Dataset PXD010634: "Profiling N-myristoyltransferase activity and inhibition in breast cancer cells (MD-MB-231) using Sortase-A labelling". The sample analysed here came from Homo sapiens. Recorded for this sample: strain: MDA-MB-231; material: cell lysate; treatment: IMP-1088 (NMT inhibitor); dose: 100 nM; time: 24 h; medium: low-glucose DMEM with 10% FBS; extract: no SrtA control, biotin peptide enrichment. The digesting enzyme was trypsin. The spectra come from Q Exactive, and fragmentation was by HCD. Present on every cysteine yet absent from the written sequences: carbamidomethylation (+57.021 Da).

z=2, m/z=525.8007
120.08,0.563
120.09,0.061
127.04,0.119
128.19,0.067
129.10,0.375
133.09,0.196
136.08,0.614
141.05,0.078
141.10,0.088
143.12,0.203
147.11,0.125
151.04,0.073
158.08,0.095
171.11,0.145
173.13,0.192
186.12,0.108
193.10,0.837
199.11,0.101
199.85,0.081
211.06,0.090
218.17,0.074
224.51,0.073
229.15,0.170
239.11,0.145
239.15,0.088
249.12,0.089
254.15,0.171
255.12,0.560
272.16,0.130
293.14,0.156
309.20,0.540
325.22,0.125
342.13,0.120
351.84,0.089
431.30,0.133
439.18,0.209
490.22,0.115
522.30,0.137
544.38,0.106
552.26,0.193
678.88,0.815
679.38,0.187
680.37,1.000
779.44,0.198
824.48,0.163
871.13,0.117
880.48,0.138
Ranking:
1. GLTVSALFSR 90%
Chemical formula: C47H79N13O14
Theoretical neutral mass: 1049.5869 Da
Intensity explained: 26%
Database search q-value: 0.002
Source protein: ADP-ribosylation factor 5 (ARF5, P84085)
Species: Homo sapiens
Residues whose order the peaks leave open: G1-L2, S5-A6, L7-R10
Labelled peaks:
120.08,0.563 imm F
120.09,0.061 none
127.04,0.119 none
128.19,0.067 none
129.10,0.375 none
133.09,0.196 none
136.08,0.614 none
141.05,0.078 none
141.10,0.088 none
143.12,0.203 a2
147.11,0.125 none
151.04,0.073 none
158.08,0.095 none
171.11,0.145 b2
173.13,0.192 none
186.12,0.108 none
193.10,0.837 none
199.11,0.101 none
199.85,0.081 none
211.06,0.090 none
218.17,0.074 none
224.51,0.073 none
229.15,0.170 none
239.11,0.145 none
239.15,0.088 none
249.12,0.089 none
254.15,0.171 b3-H2O
255.12,0.560 none
272.16,0.130 b3
293.14,0.156 none
309.20,0.540 none
325.22,0.125 none
342.13,0.120 none
351.84,0.089 none
431.30,0.133 none
439.18,0.209 none
490.22,0.115 none
522.30,0.137 y4
544.38,0.106 none
552.26,0.193 none
678.88,0.815 none
679.38,0.187 none
680.37,1.000 y6
779.44,0.198 y7
824.48,0.163 none
871.13,0.117 none
880.48,0.138 y8